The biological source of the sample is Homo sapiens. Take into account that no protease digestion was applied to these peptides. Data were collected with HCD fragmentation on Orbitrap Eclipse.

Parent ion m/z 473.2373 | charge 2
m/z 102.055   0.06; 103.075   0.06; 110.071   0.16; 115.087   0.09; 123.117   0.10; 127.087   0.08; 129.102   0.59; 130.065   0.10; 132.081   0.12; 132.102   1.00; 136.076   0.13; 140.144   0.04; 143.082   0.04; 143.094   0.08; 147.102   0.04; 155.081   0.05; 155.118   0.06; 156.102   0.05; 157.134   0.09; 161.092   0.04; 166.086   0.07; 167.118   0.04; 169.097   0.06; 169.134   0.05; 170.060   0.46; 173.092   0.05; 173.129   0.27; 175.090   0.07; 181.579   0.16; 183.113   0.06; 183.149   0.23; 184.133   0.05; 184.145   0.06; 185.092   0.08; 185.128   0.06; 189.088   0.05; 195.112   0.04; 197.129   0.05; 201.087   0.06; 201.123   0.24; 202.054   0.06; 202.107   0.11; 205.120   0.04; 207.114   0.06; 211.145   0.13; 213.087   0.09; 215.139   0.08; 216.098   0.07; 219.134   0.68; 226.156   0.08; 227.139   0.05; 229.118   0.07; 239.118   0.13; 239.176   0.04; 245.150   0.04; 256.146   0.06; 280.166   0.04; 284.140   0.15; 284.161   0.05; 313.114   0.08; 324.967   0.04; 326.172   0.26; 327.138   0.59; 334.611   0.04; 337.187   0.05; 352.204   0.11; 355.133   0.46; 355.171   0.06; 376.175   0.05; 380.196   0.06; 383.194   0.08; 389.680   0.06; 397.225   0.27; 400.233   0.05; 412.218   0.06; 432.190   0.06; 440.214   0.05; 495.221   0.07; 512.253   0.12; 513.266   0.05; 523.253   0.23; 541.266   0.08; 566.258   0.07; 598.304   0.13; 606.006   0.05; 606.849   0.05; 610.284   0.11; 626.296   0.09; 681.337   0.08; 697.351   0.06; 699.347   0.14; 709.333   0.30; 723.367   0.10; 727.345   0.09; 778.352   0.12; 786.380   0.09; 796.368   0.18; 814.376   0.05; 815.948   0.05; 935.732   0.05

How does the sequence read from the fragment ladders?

The precursor sits at m/z 473.2373 with charge 2+, so the neutral mass is 944.460 Da.

Here is the b series, read from the N-terminus and starting from a proton (1.007):
b2 284.140: +283.133 = a gap (could be P + W, in either order)
b3 397.225: +113.085 = L/I
b4 512.253: +115.028 = D
b(n) 626.296: +114.043 = possibly N, or G + G
b(n) 727.345: +101.049 = T
b(n) 814.376: +87.031 = S
From the last b ion to the whole peptide (MH+, less water): 113.08 = L/I

The steps fix [283.133 Da]LD[114.043 Da]TSL, where a mass stands for residues that they leave open. Any L could be I.

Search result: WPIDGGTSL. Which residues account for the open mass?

283.133 = WP (calculated 283.132)
114.043 = GG (calculated 114.043)
Whole peptide: calculated 944.460 Da, measured 944.460.

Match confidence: confident, 99%
Assigned peaks: y1 132.10 | y2-H2O 201.12 | internal-GGT 216.10 | y2 219.13 | a2 256.15 | b2 284.14 | internal-PID 326.17 | internal-PIDG 383.19 | b3 397.23 | internal-PIDGG 440.21 | b4 512.25 | internal-PIDGGT 541.27 | a6 598.30 | b6 626.30 | a7 699.35 | b7-H2O 709.33 | b7 727.35 | a8 786.38 | b8-H2O 796.37 | b8 814.38